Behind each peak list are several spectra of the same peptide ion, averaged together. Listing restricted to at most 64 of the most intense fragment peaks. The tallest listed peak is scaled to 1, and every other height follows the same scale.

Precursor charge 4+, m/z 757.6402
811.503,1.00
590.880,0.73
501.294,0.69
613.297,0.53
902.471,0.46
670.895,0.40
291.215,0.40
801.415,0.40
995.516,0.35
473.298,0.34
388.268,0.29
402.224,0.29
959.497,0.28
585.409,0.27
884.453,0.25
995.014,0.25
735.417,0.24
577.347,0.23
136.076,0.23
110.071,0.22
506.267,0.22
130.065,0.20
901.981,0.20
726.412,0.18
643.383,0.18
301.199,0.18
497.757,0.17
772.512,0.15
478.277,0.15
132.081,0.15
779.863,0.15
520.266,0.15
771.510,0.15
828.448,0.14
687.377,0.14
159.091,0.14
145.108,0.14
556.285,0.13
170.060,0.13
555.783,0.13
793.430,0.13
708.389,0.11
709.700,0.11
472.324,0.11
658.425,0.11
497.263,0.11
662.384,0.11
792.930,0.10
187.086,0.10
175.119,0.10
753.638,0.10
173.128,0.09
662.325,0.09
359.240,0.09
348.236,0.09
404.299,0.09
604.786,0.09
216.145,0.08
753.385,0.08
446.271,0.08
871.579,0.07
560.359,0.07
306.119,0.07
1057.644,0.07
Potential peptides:
1) (+144.10)-AWVWNTHADFADEC(+57.02)PK(+144.10)PELLAIR (99%)
Formula: C133[13C]6H207N35[15N]2O37S | Calculated mass: 3026.5316 Da | Intensity explained: 69% | Bonds covered: 19 of 22 | Order not fixed by the main ion series: P15-K16, P17-E18, A21-I22
Peaks accounted for: 811.503 -> y7+, 590.880 -> y9++, 501.294 -> b3+, 613.297 -> b9++, 902.471 -> b6+, 670.895 -> y10++, 801.415 -> b5+, 995.516 -> y16++ M+1, 473.298 -> a3+, 402.224 -> b2+, 959.497 -> y15++, 585.409 -> y5+, 884.453 -> b6-H2O+, 995.014 -> y16++, 735.417 -> y11++, 110.071 -> imm. H, 901.981 -> y14++, 726.412 -> y11-H2O++, 779.863 -> b12++, 520.266 -> b7++, 828.448 -> y13++, 687.377 -> b4+, 159.091 -> imm. W, 145.108 -> whole tag, 556.285 -> b8++ M+1, 555.783 -> b8++, 793.430 -> y12++ M+1, 472.324 -> y4+, 662.384 -> y10-NH3++, 792.930 -> y12++, 175.119 -> y1+, 753.638 -> prec-NH3++++ M+1, 359.240 -> y3+, 604.786 -> b9-NH3++, 216.145 -> b1+, 753.385 -> prec-NH3++++

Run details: Material from Plasmodium falciparum was analysed. Fragmentation was done with HCD.